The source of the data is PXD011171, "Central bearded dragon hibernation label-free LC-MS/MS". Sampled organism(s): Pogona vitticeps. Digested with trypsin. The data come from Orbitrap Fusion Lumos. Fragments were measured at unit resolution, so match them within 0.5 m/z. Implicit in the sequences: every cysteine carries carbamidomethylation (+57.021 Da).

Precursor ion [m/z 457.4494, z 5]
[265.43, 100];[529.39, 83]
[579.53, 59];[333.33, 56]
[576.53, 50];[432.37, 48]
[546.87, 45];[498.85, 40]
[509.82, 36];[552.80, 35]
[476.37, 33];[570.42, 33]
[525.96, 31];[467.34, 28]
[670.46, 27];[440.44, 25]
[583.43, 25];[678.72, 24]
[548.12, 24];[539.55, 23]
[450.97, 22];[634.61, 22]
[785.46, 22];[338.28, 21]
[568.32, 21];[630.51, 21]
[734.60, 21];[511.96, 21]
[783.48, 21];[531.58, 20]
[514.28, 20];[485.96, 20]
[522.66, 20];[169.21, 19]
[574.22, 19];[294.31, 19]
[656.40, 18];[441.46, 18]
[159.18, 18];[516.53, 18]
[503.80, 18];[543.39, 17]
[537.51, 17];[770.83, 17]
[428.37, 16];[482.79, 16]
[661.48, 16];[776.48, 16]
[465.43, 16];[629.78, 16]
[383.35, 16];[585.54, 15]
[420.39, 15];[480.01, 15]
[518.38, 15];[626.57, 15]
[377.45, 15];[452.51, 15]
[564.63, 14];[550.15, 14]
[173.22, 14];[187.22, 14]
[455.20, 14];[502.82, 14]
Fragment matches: y3 = 333.33 | y4 = 432.37 | y5 = 529.39 | y5++ = 265.43 | b3 = 338.28 | b4 = 467.34 | b5 = 568.32 | b7 = 783.48 | b9++ = 476.37 | b10++ = 525.96 | b11++ = 583.43 | b13++ = 670.46 | b14++ = 734.60 | b16+++ = 552.80 | a2 = 173.22
Peptide candidates:
  SLHETSKPAVDSSKTSVPVSVK | firm
Mods: none; Chemical formula: C98H167N27O35; Matched intensity: 35%; Source protein: Ankyrin-3 isoform X1 (ANK3, A0ABM5G0R0)